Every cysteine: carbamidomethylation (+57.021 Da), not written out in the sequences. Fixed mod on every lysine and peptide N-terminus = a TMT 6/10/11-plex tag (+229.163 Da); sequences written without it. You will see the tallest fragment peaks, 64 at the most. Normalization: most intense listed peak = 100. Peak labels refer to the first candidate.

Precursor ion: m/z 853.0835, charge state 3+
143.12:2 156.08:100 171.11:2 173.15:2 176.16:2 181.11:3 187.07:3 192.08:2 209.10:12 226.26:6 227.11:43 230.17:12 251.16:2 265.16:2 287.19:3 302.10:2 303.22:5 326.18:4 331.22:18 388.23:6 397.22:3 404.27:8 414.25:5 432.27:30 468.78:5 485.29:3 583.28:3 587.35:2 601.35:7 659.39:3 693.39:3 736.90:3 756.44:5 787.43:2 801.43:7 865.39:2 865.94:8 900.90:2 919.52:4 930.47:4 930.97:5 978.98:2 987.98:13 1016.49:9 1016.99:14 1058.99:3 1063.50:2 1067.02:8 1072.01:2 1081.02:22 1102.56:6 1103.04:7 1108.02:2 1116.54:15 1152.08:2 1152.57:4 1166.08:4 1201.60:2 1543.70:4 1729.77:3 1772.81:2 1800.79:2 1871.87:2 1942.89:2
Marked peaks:
  156.08 y_1 +H
  227.11 y_2 +A
  326.18 y_3 +V
  397.22 y_4 +A
  583.28 y_6 +GE
  1063.50 y_21(2+)
  331.22 b_1 +T
  432.27 b_2 +T
  468.78 b_7(2+)
  601.35 b_10(2+) +PPA
  693.39 b_12(2+) +PS
  736.90 b_13(2+) +S
  801.43 b_14(2+) +E
  865.94 b_15(2+) +E
  930.47 b_16(2+) +E
  987.98 b_17(2+) +D
  1016.49 b_18(2+) +G
  1081.02 b_19(2+) +E
  1116.54 b_20(2+) +A
  1166.08 b_21(2+) +V
  1201.60 b_22(2+) +A
  209.10 y_2-H2O
  414.25 b_2-H2O
  919.52 b_7-NH3
  978.98 b_17-H2O(2+)
  1072.01 b_19-H2O(2+)
  1108.02 b_20-NH3(2+)
  303.22 a_1
  404.27 a_2
  143.12 internal AV-CO
  171.11 internal AV
  187.07 internal GE
  302.10 internal EDG
  230.17 intact tag
  930.97 b_16(2+) isotope
  1016.99 b_18(2+) isotope
Possible identities:
1) TTPPPGRPPAPSSEEEDGEAVAH (confident)
Mods: only the fixed ones
Precursor error: -0.3 ppm
Explained intensity: 80%
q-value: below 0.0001
Protein match: Protein LRATD2 (LRATD2, Q96KN1)
Location: 288-310
Species: Homo sapiens
Neutral mass: 2556.229 Da

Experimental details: Biological source: Homo sapiens. Conditions of this sample: strain: SaOS-2; material: osteosarcoma cells; tmt mix: MST4 overexpression and empty vector control, three replicates each. Proteins were subjected to digestion with trypsin. Tandem mass spectra were obtained on Orbitrap Fusion by means of HCD fragmentation.